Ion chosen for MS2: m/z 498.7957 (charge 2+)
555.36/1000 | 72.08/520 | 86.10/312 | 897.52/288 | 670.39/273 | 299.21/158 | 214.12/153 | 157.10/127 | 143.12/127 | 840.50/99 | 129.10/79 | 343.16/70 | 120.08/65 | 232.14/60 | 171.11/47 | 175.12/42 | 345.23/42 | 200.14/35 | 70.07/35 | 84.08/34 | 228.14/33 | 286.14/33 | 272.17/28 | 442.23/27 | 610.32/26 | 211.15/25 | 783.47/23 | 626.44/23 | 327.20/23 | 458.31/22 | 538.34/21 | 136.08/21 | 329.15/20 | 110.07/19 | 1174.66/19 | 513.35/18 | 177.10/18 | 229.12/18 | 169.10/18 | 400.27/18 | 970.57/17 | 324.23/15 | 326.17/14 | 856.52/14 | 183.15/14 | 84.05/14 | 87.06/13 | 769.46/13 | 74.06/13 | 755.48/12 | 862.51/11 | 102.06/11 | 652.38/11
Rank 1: VGGIDPLIGR
Assignment confidence: 99%
Modifications: none
Chemical formula: C44H77N13O13
Theoretical neutral mass: 995.5764 Da
Precursor error: +0.5 ppm
Share of listed intensity explained: 88%
Backbone bonds with an ion: 9 of 9
Observed mass: 995.577 Da
Annotated peaks: 555.36 y5 | 72.08 immonium V | 86.10 immonium L/I | 897.52 y9 | 670.39 y6 | 299.21 a4 | 214.12 b3 | 157.10 b2 | 143.12 int. GI-CO | 840.50 y8 | 129.10 a2 | 343.16 int. GGID | 232.14 y2 | 171.11 int. GI | 175.12 y1 | 345.23 y3 | 70.07 immonium P | 228.14 int. GGI | 286.14 int. GID | 442.23 b5 | 211.15 int. PL | 783.47 y7 | 327.20 b4 | 458.31 y4 | 538.34 y5-NH3 | 229.12 int. ID | 324.23 int. PLI | 326.17 int. IDP | 183.15 int. PL-CO

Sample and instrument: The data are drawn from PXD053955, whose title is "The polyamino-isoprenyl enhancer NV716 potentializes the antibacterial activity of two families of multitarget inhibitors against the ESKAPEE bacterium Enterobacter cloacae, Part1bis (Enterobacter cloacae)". Derived from Enterobacter cloacae. Cells treated overnight with probe plus NV716 were bead-lysed, clicked to desthiobiotin-PEG3-azide and enriched on streptavidin. Proteins ran briefly into a NuPAGE gel and were trypsin digested. LC-MS/MS ran on a Q Exactive Plus with HCD, label-free quantification. Proteins were cut into peptides with trypsin. Instrument used: Q Exactive Plus. Where isotope peaks gave a fragment's charge, it was converted to its singly charged m/z.